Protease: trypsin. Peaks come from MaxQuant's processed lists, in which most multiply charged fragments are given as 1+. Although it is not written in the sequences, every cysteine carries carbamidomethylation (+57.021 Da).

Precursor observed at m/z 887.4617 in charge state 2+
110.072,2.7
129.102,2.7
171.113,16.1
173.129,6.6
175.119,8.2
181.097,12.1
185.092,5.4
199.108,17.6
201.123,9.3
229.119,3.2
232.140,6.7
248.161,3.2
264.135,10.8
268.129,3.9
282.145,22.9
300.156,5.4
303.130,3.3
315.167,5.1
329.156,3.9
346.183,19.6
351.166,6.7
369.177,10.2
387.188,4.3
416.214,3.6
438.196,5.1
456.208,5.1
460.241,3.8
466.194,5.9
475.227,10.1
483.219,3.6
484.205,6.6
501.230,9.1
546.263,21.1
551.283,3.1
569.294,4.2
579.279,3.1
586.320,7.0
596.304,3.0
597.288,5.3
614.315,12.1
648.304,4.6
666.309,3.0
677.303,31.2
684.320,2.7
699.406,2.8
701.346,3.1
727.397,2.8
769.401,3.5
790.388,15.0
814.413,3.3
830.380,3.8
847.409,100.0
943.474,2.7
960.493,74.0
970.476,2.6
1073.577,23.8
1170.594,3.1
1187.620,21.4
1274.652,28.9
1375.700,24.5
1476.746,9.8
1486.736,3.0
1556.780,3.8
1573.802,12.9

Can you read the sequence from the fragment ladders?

The precursor ion (m/z 887.4617, charge 2+) has a neutral mass of 1772.909 Da.

Reading from the C-terminal end, the y series starts at water plus a proton (19.018):
y1 175.119: +156.101 = R
y2 232.140: +57.021 = G
y3 346.183: +114.043 = N
y4 475.227: +129.044 = E
y5 546.263: +71.036 = A
y6 677.303: +131.040 = M
y7 790.388: +113.085 = L/I
y8 847.409: +57.021 = G
y9 960.493: +113.084 = L/I
y10 1073.577: +113.084 = L/I
y11 1187.620: +114.043 = N
y12 1274.652: +87.032 = S
y13 1375.700: +101.048 = T
y14 1476.746: +101.046 = T
y15 1573.802: +97.056 = P
Step from the last y ion to MH+: 200.11 = perhaps L/I + S, or T + V (order unknown)

Start at 1.007 (a proton) and follow the b series from the N-terminus:
b2 201.123: +200.116 = perhaps L/I + S, or T + V (order unknown)
b(n) 701.346: +500.223 = residues left unassigned

What the steps support is <200.116>PTTSNLLGLMAENGR; they leave the rest open. Leu and Ile weigh the same, so both are written L.

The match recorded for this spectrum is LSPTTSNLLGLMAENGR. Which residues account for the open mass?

LS accounts for the 200.116 gap (calc. 200.116).
Whole peptide: calculated 1772.909 Da, measured 1772.909.

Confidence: very high
Annotation: 847.41 [y8], 960.49 [y9], 677.30 [y6], 1274.65 [y12], 1375.70 [y13], 1073.58 [y10], 282.15 [int. PTT-H2O], 1187.62 [y11], 546.26 [y5], 346.18 [y3], 199.11 [int. PT], 171.11 [int. LG], 790.39 [y7], 1573.80 [y15], 181.10 [int. PT-H2O], 614.32 [int. PTTSNL], 475.23 [y4], 1476.75 [y14], 201.12 [b2], 501.23 [int. PTTSN], 175.12 [y1], 232.14 [y2], 173.13 [a2], 185.09 [int. SP], 300.16 [int. PTT], 315.17 [int. SNL], 387.19 [int. SPTT], 569.29 [b6-H2O], 329.16 [y3-NH3], 830.38 [y8-NH3], 1556.78 [y15-NH3], 416.21 [int. TSNL], 303.13 [int. TSN], 1170.59 [y11-NH3], 701.35 [b7], 943.47 [y9-NH3], 684.32 [b7-NH3]